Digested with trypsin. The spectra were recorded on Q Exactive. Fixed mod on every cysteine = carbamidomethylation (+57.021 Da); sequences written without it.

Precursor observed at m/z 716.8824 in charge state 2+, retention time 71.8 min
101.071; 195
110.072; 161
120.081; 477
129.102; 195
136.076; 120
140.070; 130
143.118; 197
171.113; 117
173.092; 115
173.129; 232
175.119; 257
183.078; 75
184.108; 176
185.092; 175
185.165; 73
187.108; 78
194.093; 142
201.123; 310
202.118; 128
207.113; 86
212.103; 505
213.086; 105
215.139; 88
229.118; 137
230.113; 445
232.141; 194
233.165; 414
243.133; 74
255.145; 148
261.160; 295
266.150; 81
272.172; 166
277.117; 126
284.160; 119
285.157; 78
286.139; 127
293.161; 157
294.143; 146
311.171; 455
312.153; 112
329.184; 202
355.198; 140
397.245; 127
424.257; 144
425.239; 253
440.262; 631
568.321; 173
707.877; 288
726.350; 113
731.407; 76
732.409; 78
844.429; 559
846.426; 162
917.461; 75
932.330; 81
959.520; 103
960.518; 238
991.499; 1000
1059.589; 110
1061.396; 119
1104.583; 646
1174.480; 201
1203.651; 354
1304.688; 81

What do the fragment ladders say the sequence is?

The precursor has m/z 716.8824 and charge 2+, which gives a neutral mass of 1431.750 Da.

y series | from C-terminus | start H2O + H+ (19.018):
y1 175.119: +156.101 = R
y2 272.172: +97.053 = P
y4 440.262: +168.090 = a gap (could be A + P, in either order)
y5 568.321: +128.059 = Q
y7 844.429: +276.108 = a gap (could be E + F, in either order)
y8 991.499: +147.070 = F
y9 1104.583: +113.084 = L/I
y10 1203.651: +99.068 = V
y11 1304.688: +101.037 = T
MH+ - last y ion: 128.07 = Q

Start at 1.007 (a proton) and follow the b series from the N-terminus:
b2 230.113: +229.106 = a gap (could be Q + T, in either order)
b3 329.184: +99.071 = V

Combined: QTVLF<276.108>Q<168.090>PR. These steps give only the mass of each gap. L stands for leucine or isoleucine, which have the same mass.

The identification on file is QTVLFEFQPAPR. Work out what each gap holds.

Gap 276.108 -> EF (276.111)
Gap 168.090 -> PA (168.090)
The whole peptide comes to 1431.751 Da, against 1431.750 measured.

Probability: 99%
Fragment ions: a1 = 101.071, immonium F = 120.081, internal-TV-28 = 173.129, y1 = 175.119, internal-TV = 201.123, a2 = 202.118, b2-18 = 212.103, b2-17 = 213.086, b2 = 230.113, internal-LF-28 = 233.165, y2-17 = 255.145, internal-LF = 261.160, internal-PAP = 266.150, y2 = 272.172, internal-FE = 277.117, b3-18 = 311.171, b3-17 = 312.153, b3 = 329.184, b4-18 = 424.257, b4-17 = 425.239, y4 = 440.262, y5 = 568.321, prec-18(2+) = 707.877, y7 = 844.429, y8 = 991.499, y9 = 1104.583, y10 = 1203.651, y11 = 1304.688